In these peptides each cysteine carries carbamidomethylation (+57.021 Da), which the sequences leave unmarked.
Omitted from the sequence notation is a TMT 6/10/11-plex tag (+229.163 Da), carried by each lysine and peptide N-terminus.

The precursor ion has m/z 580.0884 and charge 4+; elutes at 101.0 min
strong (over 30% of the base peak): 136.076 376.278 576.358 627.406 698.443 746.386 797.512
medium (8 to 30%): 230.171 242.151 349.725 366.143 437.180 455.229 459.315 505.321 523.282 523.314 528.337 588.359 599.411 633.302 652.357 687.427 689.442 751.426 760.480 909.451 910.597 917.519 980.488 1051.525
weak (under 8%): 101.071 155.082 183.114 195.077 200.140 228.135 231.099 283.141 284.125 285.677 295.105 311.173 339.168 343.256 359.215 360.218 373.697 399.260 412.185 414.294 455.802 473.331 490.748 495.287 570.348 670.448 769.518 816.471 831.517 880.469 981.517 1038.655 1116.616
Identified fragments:
mz,ion
376.278,y1
523.314,y2
652.357,y3
751.426,y4
880.469,y5
981.517,y6
343.256,b1
414.294,b2
528.337,b4
627.406,b5
698.443,b6
797.512,b7
910.597,b8
1038.655,b9
459.315,y2-CH4SO
588.359,y3-CH4SO
687.427,y4-CH4SO
816.471,y5-CH4SO
917.519,y6-CH4SO
1116.616,y9-CH4SO
599.411,a5
670.448,a6
769.518,a7
228.135,internal-GVA
101.071,imm. Q
230.171,whole tag
Proposed sequence: LAGGVAVIQVGAATEVEM[+15.9949]K (prob. 0.99)
Elemental formula: C96[13C]8H179N23[15N]2O31S; Monoisotopic mass: 2316.3129 Da; Precursor mass error: +5.0 ppm; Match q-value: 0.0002; Protein's organism: Desulfitobacterium hafniense; Stretches of unproven order: V10-A13

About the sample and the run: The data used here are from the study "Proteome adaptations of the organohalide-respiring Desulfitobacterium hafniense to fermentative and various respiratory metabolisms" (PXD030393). Taxon: Desulfitobacterium hafniense DCB-2. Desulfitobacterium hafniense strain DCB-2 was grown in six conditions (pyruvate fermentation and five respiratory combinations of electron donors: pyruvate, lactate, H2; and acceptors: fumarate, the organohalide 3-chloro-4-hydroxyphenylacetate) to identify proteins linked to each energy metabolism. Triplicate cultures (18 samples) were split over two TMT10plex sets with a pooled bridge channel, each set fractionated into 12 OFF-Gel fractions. The sample: strain: DCB-2; material: cells; extract: OFF-Gel peptide fraction; fraction: 02. Enzyme used for proteolysis: trypsin. Note that the data were acquired on Orbitrap Fusion Lumos with HCD fragmentation.